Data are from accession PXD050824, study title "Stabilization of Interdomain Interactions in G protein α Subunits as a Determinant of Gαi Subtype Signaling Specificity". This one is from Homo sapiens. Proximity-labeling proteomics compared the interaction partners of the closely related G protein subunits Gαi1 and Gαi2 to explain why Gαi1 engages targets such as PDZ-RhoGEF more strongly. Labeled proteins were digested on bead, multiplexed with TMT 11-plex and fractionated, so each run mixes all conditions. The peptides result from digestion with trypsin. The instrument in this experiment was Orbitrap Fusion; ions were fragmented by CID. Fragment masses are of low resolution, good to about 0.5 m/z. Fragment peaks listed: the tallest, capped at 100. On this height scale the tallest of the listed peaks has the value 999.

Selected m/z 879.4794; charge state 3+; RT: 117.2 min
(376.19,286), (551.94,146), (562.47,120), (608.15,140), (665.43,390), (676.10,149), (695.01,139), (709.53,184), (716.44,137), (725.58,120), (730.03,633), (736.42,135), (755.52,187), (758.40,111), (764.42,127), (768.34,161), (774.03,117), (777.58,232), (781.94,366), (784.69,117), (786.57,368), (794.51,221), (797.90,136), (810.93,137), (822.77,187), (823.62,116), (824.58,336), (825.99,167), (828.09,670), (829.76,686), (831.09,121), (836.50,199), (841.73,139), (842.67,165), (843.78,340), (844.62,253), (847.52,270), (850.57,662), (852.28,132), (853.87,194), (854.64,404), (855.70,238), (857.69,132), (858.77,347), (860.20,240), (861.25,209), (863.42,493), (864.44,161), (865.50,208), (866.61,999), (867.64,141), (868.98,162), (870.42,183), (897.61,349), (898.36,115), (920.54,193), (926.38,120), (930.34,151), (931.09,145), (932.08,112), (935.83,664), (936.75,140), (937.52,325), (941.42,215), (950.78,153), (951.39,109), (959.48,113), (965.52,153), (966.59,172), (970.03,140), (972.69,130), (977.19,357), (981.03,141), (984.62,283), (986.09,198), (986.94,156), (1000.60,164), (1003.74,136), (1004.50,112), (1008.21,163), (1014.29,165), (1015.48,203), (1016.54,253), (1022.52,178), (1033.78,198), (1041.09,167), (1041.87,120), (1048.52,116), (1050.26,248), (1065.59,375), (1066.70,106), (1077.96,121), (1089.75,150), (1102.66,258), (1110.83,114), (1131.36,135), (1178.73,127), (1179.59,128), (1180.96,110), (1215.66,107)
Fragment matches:
ion	m/z
y1+	376.19
b11++	665.43
b12++	730.03
b6+	755.52
y5+ or b13-H2O++	777.58
b13++	786.57
y12++	836.50
b14++	850.57
y6+	937.52
y14++	941.42
b8+	965.52
y15++	970.03
b16++	981.03
y7+	1065.59
b9+	1102.66
b19++	1131.36
y8+	1178.73
b10+	1215.66
Hits:
  [TMT6plex]-LGQGIGPIHLNEIQC[Carbamidomethyl]TGNEK[TMT6plex]: 99%
Modified residues: a TMT 6/10/11-plex tag on the N-terminus, carbamidomethylation on C15 and a TMT 6/10/11-plex tag on K20
Calculated monoisotopic mass: 2635.4158 Da
Error: +0.2 ppm
Bonds covered: 11 of 19
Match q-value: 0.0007
Source protein: Lysyl oxidase homolog 2 (LOXL2, Q9Y4K0)
Observed mass: 2635.416 Da
Residues the ladder does not order: L1-I5, P7-I8, C15-T16, G17-E19